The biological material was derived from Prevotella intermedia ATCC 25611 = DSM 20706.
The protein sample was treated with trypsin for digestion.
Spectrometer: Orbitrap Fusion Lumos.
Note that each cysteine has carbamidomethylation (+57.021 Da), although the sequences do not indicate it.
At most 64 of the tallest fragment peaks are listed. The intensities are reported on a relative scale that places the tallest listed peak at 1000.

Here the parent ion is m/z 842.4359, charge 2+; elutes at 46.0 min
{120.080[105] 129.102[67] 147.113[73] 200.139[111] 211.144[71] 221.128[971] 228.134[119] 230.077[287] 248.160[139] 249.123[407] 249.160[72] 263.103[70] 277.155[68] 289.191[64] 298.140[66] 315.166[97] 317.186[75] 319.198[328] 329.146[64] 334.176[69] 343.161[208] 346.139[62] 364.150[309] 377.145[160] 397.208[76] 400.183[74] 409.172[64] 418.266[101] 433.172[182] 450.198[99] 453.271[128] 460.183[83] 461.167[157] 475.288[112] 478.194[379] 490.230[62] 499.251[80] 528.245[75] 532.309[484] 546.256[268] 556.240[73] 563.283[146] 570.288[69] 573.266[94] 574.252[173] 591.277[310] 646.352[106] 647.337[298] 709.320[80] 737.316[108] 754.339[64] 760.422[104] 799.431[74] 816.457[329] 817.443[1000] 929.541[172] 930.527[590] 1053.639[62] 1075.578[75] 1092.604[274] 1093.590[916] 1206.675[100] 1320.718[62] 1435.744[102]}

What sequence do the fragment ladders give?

The precursor's neutral mass is 1682.857 Da, given m/z 842.4359 and charge 2+.

y-ion series, C-terminus onward, starting at 19.018 (water plus a proton):
y1 147.113: +128.095 = K
y2 248.160: +101.047 = T
y3 319.198: +71.038 = A
y4 418.266: +99.068 = V
y5 475.288: +57.022 = G
y6 532.309: +57.021 = G
y7 647.337: +115.028 = maybe D
y8 760.422: +113.085 = L/I
y9 817.443: +57.021 = G
y10 930.527: +113.084 = L/I
y11 1093.590: +163.063 = Y
y12 1206.675: +113.085 = L/I
y13 1320.718: +114.043 = N
y14 1435.744: +115.026 = D
From the end of the y ladder to the whole peptide (MH+): 248.12 = a gap that fits F + T (order open)

b-ion ladder, read starting at the N-terminus, from a single proton (1.007):
b2 249.123: +248.116 = a gap that fits F + T (order open)
b3 364.150: +115.027 = D
b4 478.194: +114.044 = N
b5 591.277: +113.083 = L/I
b6 754.339: +163.062 = Y

Result: {248.116}DNLYLGL{115.028}GGVATK, incomplete where a mass is shown. Any L could be I.

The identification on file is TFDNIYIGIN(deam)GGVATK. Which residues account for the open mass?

Gap 248.116 -> TF (248.116)
Gap 115.028 -> N(deam) (115.027)
The peptide's calculated mass is 1682.852 Da.

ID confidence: 0.99
Labelled peaks:
147.113 → y1
248.160 → y2
319.198 → y3
418.266 → y4
475.288 → y5
532.309 → y6
647.337 → y7
760.422 → y8
817.443 → y9
930.527 → y10
1093.590 → y11
1206.675 → y12
1320.718 → y13
1435.744 → y14
249.123 → b2
364.150 → b3
478.194 → b4
591.277 → b5
754.339 → b6
129.102 → y1-H2O
799.431 → y9-H2O
1075.578 → y11-H2O
346.139 → b3-H2O
460.183 → b4-H2O
461.167 → b4-NH3
573.266 → b5-H2O
574.252 → b5-NH3
737.316 → b6-NH3
221.128 → a2
450.198 → a4
563.283 → a5
200.139 → internal NI-CO
228.134 → internal NI
230.077 → internal DN
249.160 → internal IY-CO
263.103 → internal FD
277.155 → internal IY
329.146 → internal N(deam)GGV
334.176 → internal YIG
343.161 → internal DNI
377.145 → internal FDN
490.230 → internal FDNI
120.080 → immonium F